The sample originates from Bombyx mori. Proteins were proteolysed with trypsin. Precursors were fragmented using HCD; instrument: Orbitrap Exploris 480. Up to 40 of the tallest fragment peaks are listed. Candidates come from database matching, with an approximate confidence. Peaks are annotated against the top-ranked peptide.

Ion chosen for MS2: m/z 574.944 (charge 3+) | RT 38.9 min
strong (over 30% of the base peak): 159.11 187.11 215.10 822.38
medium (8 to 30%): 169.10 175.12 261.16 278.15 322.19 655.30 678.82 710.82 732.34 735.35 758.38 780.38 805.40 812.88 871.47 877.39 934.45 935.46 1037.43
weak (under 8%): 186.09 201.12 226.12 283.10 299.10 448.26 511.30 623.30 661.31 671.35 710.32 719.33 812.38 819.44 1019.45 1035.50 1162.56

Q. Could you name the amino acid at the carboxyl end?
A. K = lysine.

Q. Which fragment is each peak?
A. y2 = 278.15; y4 = 448.26; y7 = 819.44; y8 = 934.45; y10 = 1162.56; y11++ = 655.30; y12++ = 719.33; y14++ = 812.38; b2 = 187.11; y11-CH4SO++ = 623.30; y12-H2O++ = 710.32; y12-NH3++ = 710.82; y14-CH4SO++ = 780.38; b2-H2O = 169.10; a2 = 159.11; y14++ M+1 = 812.88

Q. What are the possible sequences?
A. VSVQM(+15.99)NNDKNEGLMK [0.99]

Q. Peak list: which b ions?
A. b2.

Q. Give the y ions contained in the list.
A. y2, y4, y7, y8, y10, y11, y12 and y14.

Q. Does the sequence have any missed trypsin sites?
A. Cleavage was missed after K9, for a total of 1.